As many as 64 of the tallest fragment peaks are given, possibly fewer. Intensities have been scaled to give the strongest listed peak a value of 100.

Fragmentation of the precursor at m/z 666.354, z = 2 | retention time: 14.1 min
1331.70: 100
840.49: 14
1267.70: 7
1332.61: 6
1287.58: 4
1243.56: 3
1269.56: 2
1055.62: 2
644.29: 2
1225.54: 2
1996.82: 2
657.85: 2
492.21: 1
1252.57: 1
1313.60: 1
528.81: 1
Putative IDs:
1. M(ox)ESKPVLEVQR 60%
Neutral mass: 1330.693 Da
Ion assignments: 840.49 -> y7, 1055.62 -> y9, 492.21 -> b4, 657.85 -> p-NH3^2+, 1331.70 -> p

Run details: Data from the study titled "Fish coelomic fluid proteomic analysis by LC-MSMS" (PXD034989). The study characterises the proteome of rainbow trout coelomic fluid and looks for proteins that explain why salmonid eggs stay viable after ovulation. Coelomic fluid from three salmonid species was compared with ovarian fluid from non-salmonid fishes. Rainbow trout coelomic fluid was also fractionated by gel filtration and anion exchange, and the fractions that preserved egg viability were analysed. Conditions of this sample: organism: Oncorhynchus mykiss. The protease here was trypsin. MS used: timsTOF Pro.